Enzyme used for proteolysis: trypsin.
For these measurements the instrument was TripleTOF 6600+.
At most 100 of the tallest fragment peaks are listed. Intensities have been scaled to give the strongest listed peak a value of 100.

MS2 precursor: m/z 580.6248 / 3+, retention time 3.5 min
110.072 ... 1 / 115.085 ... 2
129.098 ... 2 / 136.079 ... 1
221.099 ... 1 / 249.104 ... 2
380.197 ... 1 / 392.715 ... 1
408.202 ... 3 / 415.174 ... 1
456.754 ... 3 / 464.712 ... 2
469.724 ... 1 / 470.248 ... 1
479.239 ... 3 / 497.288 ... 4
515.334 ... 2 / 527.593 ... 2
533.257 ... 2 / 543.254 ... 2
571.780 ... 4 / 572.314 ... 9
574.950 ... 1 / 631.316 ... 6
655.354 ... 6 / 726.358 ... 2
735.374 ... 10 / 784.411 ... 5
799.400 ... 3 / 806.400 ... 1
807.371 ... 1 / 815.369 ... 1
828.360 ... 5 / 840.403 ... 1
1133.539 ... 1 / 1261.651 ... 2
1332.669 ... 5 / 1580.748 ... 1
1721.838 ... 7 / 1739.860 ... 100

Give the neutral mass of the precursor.
The neutral mass is 1738.853 Da, from (m/z − 1.00728) × 3.

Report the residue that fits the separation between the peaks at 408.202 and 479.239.
A residue mass of 71.037, that of alanine (A), matches the observed gap of 71.037.

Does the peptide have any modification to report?
None.

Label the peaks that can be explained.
{"497.288": "y4", "655.354": "y6", "784.411": "y7", "456.754": "y8++", "1261.651": "y11", "631.316": "y11++", "1332.669": "y12", "735.374": "y13++", "799.400": "y14++", "408.202": "b4", "479.239": "b5", "828.360": "b8", "543.254": "b10++", "726.358": "y13-H2O++", "1580.748": "y14-NH3", "469.724": "b9-H2O++", "115.085": "a2", "574.950": "prec-NH3+++", "1739.860": "prec", "110.072": "immonium H", "136.079": "immonium Y"}

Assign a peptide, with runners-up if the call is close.
1) AAQHAAYDKEGTGHRK (confidence 99%)

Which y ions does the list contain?
y4, y6, y7, y8, y11, y12, y13 and y14.

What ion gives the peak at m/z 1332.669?
The annotation at m/z 1332.669 is y12, which stands for the last 12 residues (AAYDKEGTGHRK), charge 1+.